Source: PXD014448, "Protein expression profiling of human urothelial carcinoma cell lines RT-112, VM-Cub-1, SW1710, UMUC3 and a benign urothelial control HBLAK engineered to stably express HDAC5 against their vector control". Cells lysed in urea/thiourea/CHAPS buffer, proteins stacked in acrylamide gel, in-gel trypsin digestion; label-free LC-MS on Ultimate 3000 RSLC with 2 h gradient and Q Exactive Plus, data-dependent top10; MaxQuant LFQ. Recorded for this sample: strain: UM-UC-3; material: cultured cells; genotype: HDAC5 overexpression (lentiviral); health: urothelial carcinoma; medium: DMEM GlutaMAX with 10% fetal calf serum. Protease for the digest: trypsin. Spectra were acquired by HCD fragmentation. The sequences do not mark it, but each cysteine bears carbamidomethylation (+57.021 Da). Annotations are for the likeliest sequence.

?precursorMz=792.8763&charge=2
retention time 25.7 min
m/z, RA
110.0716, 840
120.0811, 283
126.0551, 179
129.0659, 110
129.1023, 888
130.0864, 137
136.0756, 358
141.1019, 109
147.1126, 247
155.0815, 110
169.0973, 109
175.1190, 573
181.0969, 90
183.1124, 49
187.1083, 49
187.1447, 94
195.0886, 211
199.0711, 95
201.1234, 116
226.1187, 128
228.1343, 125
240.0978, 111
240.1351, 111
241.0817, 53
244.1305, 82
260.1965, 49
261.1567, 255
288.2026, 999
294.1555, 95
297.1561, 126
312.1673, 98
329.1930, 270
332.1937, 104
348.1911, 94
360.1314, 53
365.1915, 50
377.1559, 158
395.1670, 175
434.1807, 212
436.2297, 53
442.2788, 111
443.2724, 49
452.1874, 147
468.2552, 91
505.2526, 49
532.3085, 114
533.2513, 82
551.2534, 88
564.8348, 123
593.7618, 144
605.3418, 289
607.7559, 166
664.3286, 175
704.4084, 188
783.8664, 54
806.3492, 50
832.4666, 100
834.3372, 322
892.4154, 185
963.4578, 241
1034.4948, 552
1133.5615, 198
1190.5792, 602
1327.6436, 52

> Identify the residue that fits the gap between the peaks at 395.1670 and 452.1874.
Here the gap is 57.0204, a match for glycine (G) with its residue mass of 57.0215.

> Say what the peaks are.
y1 +R at 175.1190; y2 +L at 288.2026; y7 at 892.4154; y8 +A at 963.4578; y9 +A at 1034.4948; y10 +V at 1133.5615; y11 +G at 1190.5792; y12 +H at 1327.6436; y12 2+ at 664.3286; b3 +EQH at 395.1670; b4 +G at 452.1874; b5 +V at 551.2534; b2-H2O at 240.0978; b2-NH3 at 241.0817; b3-H2O at 377.1559; b4-H2O at 434.1807; b5-H2O at 533.2513; prec-H2O 2+ at 783.8664; int. HG at 195.0886; int. GVA at 228.1343; int. HGV at 294.1555; int. HGVA at 365.1915; imm H at 110.0716

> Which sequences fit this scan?
#1 EQHGVAASCLEDLR - very strong, 99%

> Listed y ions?
y1, y2, y7, y8, y9, y10, y11 and y12.